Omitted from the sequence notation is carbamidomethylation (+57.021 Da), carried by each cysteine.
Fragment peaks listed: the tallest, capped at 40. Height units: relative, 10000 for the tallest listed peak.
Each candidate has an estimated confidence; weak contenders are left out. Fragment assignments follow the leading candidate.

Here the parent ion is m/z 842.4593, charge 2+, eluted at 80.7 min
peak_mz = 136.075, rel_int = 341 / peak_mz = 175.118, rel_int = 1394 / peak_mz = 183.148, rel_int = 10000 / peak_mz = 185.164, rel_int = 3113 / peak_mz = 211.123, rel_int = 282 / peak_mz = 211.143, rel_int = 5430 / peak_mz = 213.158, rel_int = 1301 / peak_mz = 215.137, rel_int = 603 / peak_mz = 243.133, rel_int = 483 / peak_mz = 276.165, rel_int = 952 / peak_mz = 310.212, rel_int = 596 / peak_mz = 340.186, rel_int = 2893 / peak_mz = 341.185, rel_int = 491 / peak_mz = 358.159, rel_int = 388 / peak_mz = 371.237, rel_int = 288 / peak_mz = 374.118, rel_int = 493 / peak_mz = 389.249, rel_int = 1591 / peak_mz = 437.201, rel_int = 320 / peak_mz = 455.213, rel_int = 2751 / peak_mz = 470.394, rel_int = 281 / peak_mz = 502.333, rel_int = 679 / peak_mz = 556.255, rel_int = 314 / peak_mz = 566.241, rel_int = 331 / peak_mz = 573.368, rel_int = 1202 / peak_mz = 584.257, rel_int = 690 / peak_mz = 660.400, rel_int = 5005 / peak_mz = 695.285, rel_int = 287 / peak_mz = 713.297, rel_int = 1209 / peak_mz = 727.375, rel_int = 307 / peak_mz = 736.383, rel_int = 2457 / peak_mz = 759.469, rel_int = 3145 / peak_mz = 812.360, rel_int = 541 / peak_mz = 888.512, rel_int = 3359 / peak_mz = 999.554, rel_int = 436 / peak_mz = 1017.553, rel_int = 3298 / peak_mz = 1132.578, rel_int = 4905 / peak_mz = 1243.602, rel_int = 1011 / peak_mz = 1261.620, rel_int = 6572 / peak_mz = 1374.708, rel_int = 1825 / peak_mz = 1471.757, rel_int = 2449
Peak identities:
y1 175.12
y2 276.17
y3 389.25
y4 502.33
y5 573.37
y6 660.40
y7 759.47
y8 888.51
y9 1017.55
y10 1132.58
y11 1261.62
y12 1374.71
y13 1471.76
y13^2 736.38
b2 213.16
b3 310.21
y3-H2O 371.24
y11-H2O 1243.60
y13-H2O^2 727.38
a2 185.16
int LP-CO 183.15
int LP 211.14
int IT 215.14
int LE 243.13
int PLE 340.19
int LED 358.16
int EDE 374.12
int PLED 455.21
int PLEDE 584.26
int PLEDEE 713.30
Likeliest peptide: VLPLEDEEVSAIITR
Probability: 99%
Modified residues: none | Calculated monoisotopic mass: 1682.9091 Da | Mass error: -3.0 ppm | Intensity explained: 95% | Bonds covered: 13 of 14 | Taxon: Nitrospira moscoviensis | Order taken from the database: V1-L2

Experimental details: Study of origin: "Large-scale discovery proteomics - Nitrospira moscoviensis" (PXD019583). Sampled organism(s): Nitrospira moscoviensis. Sample details: run type: fraction series; strain: M-1; genome: NZ_CP011801.1; material: cells; medium: NOB mineral salts medium with nitrite; setting: membrane bioreactor, steady state; extract: soluble protein fraction, high pH reversed-phase fractionated; fraction: high pH fraction 8. The digesting enzyme was trypsin. For these measurements the instrument was Q Exactive.